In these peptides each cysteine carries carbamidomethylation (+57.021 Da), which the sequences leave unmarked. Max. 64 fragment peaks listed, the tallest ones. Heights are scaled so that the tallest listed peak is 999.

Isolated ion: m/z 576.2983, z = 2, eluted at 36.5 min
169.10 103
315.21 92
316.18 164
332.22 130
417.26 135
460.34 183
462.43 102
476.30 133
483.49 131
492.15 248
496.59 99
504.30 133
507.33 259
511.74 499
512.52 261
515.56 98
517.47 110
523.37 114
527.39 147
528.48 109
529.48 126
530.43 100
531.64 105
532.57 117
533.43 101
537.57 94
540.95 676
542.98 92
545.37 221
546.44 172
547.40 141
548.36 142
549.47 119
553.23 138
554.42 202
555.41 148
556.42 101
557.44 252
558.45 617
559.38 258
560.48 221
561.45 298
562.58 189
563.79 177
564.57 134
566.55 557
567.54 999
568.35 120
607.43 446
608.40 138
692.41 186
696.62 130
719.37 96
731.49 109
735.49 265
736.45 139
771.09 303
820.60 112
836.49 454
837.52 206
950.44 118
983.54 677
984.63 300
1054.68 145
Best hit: PAFTQFQQGK (0.99)
Elemental formula: C53H78N14O15 | Calculated mass: 1150.5771 Da | Explained intensity: 38% | Cleavages seen: 7 of 9 | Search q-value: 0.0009 | From protein: UPF0182 protein Rv3193c (Rv3193c, P9WFL3) | Position in protein: 378-387 | Species: Mycobacterium tuberculosis | Cleavage: one end was not made by the enzyme | Residues whose order the peaks leave open: Q8-K10
Ion assignments:
169.10 103 b2
315.21 92 y3-NH3
316.18 164 b3
332.22 130 y3
417.26 135 b4
460.34 183 y4
462.43 102 ?
476.30 133 ?
483.49 131 ?
492.15 248 ?
496.59 99 ?
504.30 133 ?
507.33 259 ?
511.74 499 ?
512.52 261 ?
515.56 98 ?
517.47 110 ?
523.37 114 ?
527.39 147 b5-H2O
528.48 109 ?
529.48 126 ?
530.43 100 ?
531.64 105 ?
532.57 117 ?
533.43 101 ?
537.57 94 ?
540.95 676 ?
542.98 92 ?
545.37 221 b5
546.44 172 ?
547.40 141 ?
548.36 142 ?
549.47 119 ?
553.23 138 ?
554.42 202 ?
555.41 148 ?
556.42 101 ?
557.44 252 ?
558.45 617 ?
559.38 258 ?
560.48 221 ?
561.45 298 ?
562.58 189 ?
563.79 177 ?
564.57 134 ?
566.55 557 ?
567.54 999 prec-H2O++
568.35 120 ?
607.43 446 y5
608.40 138 y5 13C
692.41 186 b6
696.62 130 ?
719.37 96 ?
731.49 109 ?
735.49 265 y6
736.45 139 y6 13C
771.09 303 ?
820.60 112 b7
836.49 454 y7
837.52 206 y7 13C
950.44 118 ?
983.54 677 y8
984.63 300 y8 13C
1054.68 145 y9

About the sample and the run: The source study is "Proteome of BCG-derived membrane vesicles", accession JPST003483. The analysed material came from Mycobacterium tuberculosis variant bovis BCG. The proteomes of membrane vesicles (extracellular vesicles) from Mycobacterium bovis BCG were compared between two culture conditions: static culture in Sauton's medium, used for vaccine production, and planktonic culture in Mueller-Hinton II broth. Two samples came from each condition. Sample conditions: strain: BCG; material: membrane vesicles; extract: SDS-PAGE in-gel tryptic digest. Enzyme used for proteolysis: trypsin. The experiment used LTQ Orbitrap Velos Pro as its mass spectrometer. Fragment masses are of low resolution, good to about 0.5 m/z.